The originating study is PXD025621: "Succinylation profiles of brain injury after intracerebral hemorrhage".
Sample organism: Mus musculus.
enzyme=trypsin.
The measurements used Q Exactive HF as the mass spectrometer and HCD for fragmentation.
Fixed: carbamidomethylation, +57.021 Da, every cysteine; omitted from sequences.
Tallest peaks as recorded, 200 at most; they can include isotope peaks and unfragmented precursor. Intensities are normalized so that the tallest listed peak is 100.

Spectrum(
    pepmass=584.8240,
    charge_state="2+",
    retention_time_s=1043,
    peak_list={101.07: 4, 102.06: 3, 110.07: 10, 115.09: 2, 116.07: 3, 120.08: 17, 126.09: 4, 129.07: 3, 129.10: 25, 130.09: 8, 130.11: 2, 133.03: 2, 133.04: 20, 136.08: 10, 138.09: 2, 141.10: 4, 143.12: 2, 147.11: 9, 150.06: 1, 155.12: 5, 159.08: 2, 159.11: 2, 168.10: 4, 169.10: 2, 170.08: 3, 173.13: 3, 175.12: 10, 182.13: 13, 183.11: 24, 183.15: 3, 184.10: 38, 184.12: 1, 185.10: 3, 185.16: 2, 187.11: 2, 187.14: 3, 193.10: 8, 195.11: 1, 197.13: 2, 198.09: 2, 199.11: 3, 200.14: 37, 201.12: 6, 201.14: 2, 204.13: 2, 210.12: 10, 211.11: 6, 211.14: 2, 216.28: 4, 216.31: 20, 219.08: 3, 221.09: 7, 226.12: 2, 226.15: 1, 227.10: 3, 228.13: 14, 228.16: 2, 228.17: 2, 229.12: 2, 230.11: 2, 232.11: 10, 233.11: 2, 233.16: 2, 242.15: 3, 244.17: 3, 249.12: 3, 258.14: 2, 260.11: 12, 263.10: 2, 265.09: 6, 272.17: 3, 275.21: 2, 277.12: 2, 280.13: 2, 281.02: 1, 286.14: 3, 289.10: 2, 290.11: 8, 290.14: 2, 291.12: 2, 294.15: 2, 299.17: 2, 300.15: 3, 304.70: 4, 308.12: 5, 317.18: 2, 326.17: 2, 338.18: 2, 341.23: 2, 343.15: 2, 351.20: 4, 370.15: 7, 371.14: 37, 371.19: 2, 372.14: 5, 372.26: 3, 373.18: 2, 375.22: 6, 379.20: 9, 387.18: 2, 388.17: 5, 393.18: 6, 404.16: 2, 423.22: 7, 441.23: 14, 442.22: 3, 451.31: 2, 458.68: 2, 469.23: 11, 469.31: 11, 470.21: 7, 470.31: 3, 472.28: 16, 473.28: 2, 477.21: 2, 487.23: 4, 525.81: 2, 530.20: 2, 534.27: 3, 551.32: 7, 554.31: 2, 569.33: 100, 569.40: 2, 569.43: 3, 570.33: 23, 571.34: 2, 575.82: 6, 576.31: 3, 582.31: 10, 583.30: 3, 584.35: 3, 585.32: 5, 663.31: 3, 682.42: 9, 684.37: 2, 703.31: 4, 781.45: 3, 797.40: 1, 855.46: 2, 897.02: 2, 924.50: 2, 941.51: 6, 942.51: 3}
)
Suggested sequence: QVCVIPPK[Succinyl]K
P(correct): 90%
Formula: C52H89N13O15S
Theoretical neutral mass: 1167.6322 Da
Intensity explained: 46%
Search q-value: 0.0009
Protein match: Probable proline--tRNA ligase, mitochondrial (Pars2, Q8CFI5)
Species: Mus musculus
Measured neutral mass: 1167.633 Da
Fragment assignments: y4 (569.33), a2 (200.14), b3-NH3 (371.14), y1-H2O (129.10), y4 13C (570.33), C(cam) immonium (133.04), y3 (472.28), b2 (228.13), b2-H2O (210.12), b5-H2O (582.31), y1 (147.11), y5 (682.42), y1-NH3 (130.09), y4-H2O (551.32), b4-NH3 (470.21), b3-H2O (370.15), internal-PPK[Succinyl] (423.22), y2 (375.22), prec-H2O(2+) (575.82), y7 (941.51), b2-NH3 (211.11), b3 (388.17), b3-NH3 13C (372.14), b4 (487.23), a1 (101.07), prec-H2O(2+) 13C (576.31), y7 13C (942.51), y1-H2O 13C (130.11), y7-NH3 (924.50), y4 13C2 (571.34), a2 13C (201.14)